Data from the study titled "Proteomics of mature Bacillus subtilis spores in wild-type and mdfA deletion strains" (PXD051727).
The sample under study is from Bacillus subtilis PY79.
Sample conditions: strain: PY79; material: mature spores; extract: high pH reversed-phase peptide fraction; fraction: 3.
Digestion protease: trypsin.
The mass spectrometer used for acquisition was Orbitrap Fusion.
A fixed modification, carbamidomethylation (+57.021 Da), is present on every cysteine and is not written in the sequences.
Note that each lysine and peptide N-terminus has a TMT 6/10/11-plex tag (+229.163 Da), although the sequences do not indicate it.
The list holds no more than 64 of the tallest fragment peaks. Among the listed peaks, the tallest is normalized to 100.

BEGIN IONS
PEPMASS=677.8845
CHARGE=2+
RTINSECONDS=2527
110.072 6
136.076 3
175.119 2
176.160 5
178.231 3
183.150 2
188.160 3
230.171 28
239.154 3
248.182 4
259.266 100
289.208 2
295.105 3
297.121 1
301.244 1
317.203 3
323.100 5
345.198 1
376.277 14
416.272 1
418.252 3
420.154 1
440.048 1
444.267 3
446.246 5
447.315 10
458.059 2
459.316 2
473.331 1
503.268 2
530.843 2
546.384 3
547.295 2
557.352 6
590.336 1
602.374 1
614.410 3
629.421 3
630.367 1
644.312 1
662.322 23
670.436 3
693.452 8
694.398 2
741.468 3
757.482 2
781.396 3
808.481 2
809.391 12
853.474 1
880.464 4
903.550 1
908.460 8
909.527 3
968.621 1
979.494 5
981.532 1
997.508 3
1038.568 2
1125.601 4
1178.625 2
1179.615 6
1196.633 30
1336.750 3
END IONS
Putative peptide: SETDFVAK - almost certain
Formula: C55[13C]8H101N11[15N]2O19 | Calculated mass: 1353.7546 Da | Protein: Elongation factor Ts (tsf, P80700) | Position in protein: 77-84 | Species: Bacillus subtilis | Precursor neutral mass: 1353.754 Da
Interpreted peaks: 376.277 (y1); 447.315 (y2); 546.384 (y3); 693.452 (y4); 808.481 (y5); 909.527 (y6); 1038.568 (y7); 317.203 (b1); 446.246 (b2); 547.295 (b3); 662.322 (b4); 809.391 (b5); 908.460 (b6); 979.494 (b7); 644.312 (b4-H2O); 289.208 (a1); 418.252 (a2); 781.396 (a5); 880.464 (a6); 230.171 (tag ion)